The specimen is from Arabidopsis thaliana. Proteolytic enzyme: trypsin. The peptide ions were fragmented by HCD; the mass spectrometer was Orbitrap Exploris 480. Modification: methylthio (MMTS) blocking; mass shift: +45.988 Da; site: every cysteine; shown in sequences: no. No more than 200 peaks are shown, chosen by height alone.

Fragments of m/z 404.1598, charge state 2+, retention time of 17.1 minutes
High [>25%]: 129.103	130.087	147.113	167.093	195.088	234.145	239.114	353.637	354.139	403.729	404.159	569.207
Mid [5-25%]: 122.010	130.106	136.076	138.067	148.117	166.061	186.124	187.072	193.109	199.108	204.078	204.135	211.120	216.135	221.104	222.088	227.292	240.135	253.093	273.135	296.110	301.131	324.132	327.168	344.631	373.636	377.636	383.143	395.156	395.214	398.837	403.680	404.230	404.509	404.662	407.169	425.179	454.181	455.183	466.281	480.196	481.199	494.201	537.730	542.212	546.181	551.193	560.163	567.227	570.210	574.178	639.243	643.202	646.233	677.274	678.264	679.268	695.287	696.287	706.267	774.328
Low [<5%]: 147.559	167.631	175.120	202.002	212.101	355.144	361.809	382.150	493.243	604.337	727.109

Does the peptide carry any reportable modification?
No, nothing to report.

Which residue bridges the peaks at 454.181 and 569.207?
Observed difference: 115.026. Matching residue: aspartate (D). Residue mass: 115.027.

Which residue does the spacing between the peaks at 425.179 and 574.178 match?
Observed 148.999, residue mass 148.997, matched to cysteine (C) with methylthio (MMTS) blocking.

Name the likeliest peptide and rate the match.
* THDACSK: almost certain, 99%

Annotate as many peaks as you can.
129.10,y1-18
130.09,y1-17
130.11,y1-18 M+1
147.11,y1
148.12,y1 M+1
187.07,int DA
211.12,a2
216.14,y2-18
221.10,b2-18
234.15,y2
239.11,b2
253.09,int HD
324.13,int HDA
344.63,y6-18^2
353.64,y6^2
354.14,y6^2 M+1
383.14,y3
395.16,prec-18^2
404.16,prec^2
404.66,prec^2 M+1
407.17,b4-18
425.18,b4
454.18,y4
455.18,y4 M+1
546.18,a5
551.19,y5-18
569.21,y5
570.21,y5 M+1
574.18,b5
643.20,b6-18
706.27,y6

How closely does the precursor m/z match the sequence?
Compared with the calculated m/z (404.1598), the error amounts to -0.1 ppm.